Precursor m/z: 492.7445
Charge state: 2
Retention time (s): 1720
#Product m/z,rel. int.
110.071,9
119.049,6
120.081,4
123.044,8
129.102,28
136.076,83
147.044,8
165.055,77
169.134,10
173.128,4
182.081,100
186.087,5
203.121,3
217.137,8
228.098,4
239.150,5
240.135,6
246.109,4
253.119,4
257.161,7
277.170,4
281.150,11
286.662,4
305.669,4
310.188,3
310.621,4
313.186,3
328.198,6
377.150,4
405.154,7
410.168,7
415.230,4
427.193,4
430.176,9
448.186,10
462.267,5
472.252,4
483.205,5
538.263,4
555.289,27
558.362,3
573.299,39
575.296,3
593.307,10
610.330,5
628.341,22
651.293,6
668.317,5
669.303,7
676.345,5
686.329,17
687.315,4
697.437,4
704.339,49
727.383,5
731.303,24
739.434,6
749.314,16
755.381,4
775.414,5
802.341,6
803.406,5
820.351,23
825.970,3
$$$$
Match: KQASGTMVY
Estimated confidence: almost certain
Alternatives: none
Modified residues: none
Mass error: -0.2 ppm
Intensity explained: 50%
Cleavages seen: 7 of 8
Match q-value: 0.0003
Order taken from the database: K1-Q2
Peak annotations: 182.081: y1, 136.076: immonium Y, 704.339: b7, 573.299: b6, 555.289: b6-H2O, 686.329: b7-H2O, 281.150: y2, 257.161: b2, 328.198: b3, 240.135: b2-NH3, 775.414: a8, 676.345: a7, 239.150: b2-H2O, 803.406: b8, 472.252: b5, 246.109: internal SGT, 377.150: internal SGTM, 415.230: b4, 228.098: internal SGT-H2O, 687.315: b7-NH3, 310.188: b3-H2O

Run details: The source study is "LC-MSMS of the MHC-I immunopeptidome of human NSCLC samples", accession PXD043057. Sample source (organism): Homo sapiens. Conditions of this sample: material: lung tumor tissue; clinical group: non-small cell lung carcinoma; extract: MHC class I immunoprecipitation (W6/32), eluted peptides. These are peptides measured without any protease digest. The instrument in this experiment was orbitrap.